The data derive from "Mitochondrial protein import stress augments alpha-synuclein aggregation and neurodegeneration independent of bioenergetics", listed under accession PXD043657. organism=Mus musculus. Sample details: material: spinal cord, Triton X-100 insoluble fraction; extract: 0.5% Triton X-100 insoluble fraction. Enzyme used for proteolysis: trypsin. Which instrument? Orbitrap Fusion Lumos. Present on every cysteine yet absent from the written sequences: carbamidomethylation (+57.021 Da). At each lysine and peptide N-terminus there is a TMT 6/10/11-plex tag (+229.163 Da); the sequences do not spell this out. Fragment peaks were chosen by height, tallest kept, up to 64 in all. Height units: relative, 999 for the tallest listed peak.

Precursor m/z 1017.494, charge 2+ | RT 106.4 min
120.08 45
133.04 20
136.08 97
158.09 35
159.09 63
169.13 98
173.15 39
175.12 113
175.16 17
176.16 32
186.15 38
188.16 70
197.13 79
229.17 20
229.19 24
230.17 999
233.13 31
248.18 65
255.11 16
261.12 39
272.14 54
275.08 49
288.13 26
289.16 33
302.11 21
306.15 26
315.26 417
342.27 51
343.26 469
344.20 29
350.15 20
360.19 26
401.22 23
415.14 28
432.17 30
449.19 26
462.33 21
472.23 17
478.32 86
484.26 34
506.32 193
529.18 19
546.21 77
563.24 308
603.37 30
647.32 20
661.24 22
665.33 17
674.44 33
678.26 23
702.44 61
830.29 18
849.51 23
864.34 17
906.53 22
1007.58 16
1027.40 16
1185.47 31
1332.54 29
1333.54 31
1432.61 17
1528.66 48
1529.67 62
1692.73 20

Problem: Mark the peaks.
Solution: [(120.08, "imm F"), (133.04, "imm C(cam)"), (136.08, "imm Y"), (158.09, "y1-NH3"), (159.09, "imm W"), (169.13, "PV-CO internal"), (175.12, "y1"), (197.13, "PV internal"), (230.17, "tag ion"), (233.13, "YP-CO internal"), (261.12, "YP internal"), (272.14, "y2-NH3"), (275.08, "NC internal"), (288.13, "FGT-H2O internal"), (289.16, "y2"), (302.11, "WD internal"), (306.15, "FGT internal"), (315.26, "a1"), (343.26, "b1"), (344.20, "PVF internal"), (350.15, "YW internal"), (360.19, "YPV internal"), (401.22, "PVFG internal"), (432.17, "y3-NH3"), (449.19, "y3"), (478.32, "a2"), (506.32, "b2"), (546.21, "y4-NH3"), (563.24, "y4"), (603.37, "b3"), (661.24, "y5-NH3"), (665.33, "PVFGTY internal"), (674.44, "a4"), (678.26, "y5"), (702.44, "b4"), (849.51, "b5"), (864.34, "y6"), (906.53, "b6"), (1007.58, "b7"), (1027.40, "y7"), (1185.47, "y9"), (1332.54, "y10"), (1333.54, "y10 iso1"), (1528.66, "y12"), (1529.67, "y12 iso1")]

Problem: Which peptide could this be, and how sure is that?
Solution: IYPVFGTYWDNCNR - confident, 99%

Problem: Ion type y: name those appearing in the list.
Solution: y1, y2, y3, y4, y5, y6, y7, y9, y10 and y12.

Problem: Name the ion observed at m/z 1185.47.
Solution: That's y9 at m/z 1185.47, in other words the last 9 residues (GTYWDNCNR), charge 1+.

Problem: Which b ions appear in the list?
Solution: b1, b2, b3, b4, b5, b6 and b7.

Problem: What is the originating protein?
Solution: Tubulointerstitial nephritis antigen-like (Tinagl1, Q99JR5), residues 110 to 123.